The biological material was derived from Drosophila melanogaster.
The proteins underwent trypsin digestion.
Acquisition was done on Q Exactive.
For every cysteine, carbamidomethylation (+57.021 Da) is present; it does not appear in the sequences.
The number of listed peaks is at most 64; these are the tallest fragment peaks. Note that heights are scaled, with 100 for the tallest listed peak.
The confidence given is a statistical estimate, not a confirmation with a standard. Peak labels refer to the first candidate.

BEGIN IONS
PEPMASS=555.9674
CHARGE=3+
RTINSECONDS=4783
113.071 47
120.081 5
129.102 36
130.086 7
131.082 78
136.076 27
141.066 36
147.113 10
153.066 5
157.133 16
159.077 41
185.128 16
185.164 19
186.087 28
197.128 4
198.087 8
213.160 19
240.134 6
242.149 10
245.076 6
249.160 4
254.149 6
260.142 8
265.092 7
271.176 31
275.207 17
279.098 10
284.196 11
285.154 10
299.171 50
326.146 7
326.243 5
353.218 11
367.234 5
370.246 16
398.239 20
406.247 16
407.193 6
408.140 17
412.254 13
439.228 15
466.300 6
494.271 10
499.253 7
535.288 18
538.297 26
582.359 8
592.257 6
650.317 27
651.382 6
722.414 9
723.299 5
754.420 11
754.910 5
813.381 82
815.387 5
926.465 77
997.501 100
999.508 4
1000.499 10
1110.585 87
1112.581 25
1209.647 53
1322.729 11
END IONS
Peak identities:
129.102	y1-H2O
130.086	y1-NH3
131.082	a2
136.076	Imm-Y
141.066	b2-H2O
147.113	y1
157.133	AL-CO internal
159.077	b2
185.128	AL internal
185.164	LV-CO internal
186.087	GGA internal
198.087	b3-H2O
213.160	LV internal
242.149	GAL internal
245.076	DE internal
260.142	MK internal
275.207	y2
279.098	YD internal
284.196	ALV internal
299.171	GGAL internal
326.146	b5-H2O
326.243	LVL internal
406.247	y3
407.193	y6 2+
408.140	YDE internal
439.228	b6-H2O
499.253	y8 2+
535.288	y4
538.297	b7-H2O
650.317	y5
651.382	b8-H2O
722.414	b9-H2O
754.420	y14 2+
813.381	y6
926.465	y7
997.501	y8
1110.585	y9
1209.647	y10
1322.729	y11
Peptide: GTGGALVLALYDEMKK
Confidence: very strong
Molecular formula: C74H124N18O23S | Monoisotopic mass: 1664.8807 Da | Protein match: ADP/ATP translocase (Ant2, O62526) | Neutral mass: 1664.880 Da | Order taken from the database: G1-T2, G3-A5